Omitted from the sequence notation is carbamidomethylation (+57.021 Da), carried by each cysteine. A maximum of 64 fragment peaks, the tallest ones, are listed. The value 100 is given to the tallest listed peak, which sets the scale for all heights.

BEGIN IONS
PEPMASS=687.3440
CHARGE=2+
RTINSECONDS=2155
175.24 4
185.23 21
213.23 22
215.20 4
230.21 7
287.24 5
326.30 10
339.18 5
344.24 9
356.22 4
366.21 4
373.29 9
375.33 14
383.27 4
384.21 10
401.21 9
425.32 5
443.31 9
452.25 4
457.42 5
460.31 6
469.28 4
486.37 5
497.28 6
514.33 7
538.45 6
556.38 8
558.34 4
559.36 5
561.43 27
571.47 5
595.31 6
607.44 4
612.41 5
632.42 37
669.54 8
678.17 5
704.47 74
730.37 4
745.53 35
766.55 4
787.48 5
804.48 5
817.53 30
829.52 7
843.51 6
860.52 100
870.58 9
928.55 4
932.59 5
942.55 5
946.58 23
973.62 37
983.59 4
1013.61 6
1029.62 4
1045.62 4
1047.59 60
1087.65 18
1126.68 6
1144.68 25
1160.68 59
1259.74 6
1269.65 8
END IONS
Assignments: 175.24 y(1) +R; 375.33 y(3) +SI; 561.43 y(4) +W; 632.42 y(5) +A; 745.53 y(6) +L; 860.52 y(7) +D; 973.62 y(8) +I; 1087.65 y(9) +N; 1144.68 y(10) +G; 230.21 b(2) +DN; 287.24 b(3) +G; 401.21 b(4) +N; 514.33 b(5) +I; 843.51 y(7)-NH3; 1126.68 y(10)-H2O; 213.23 b(2)-NH3; 383.27 b(4)-H2O; 384.21 b(4)-NH3; 497.28 b(5)-NH3; 612.41 b(6)-NH3; 486.37 a(5); 373.29 y(6)^2 or a(4)
Suggested sequence: DNGNIDLAWSIR (0.99)
Mods: none
Chemical formula: C59H92N18O20
Calculated monoisotopic mass: 1372.6735 Da
Explained intensity: 46%
Bonds covered: 9 of 11
Observed mass: 1372.673 Da
Residues the ladder does not order: D1-N2, S10-I11

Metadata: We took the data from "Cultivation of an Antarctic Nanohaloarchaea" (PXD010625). The sample: run type: fraction series; organism: Candidatus Nanohaloarchaeum antarcticus with Halorubrum lacusprofundi (enrichment co-culture); material: cells (whole cell protein extract); extract: SDS-PAGE gel slice, in-gel trypsin digest; fraction: gel slice 95-175 kDa. enzyme=trypsin. Measured on Orbitrap Fusion Lumos. Fragments were measured at unit resolution, so match them within 0.5 m/z.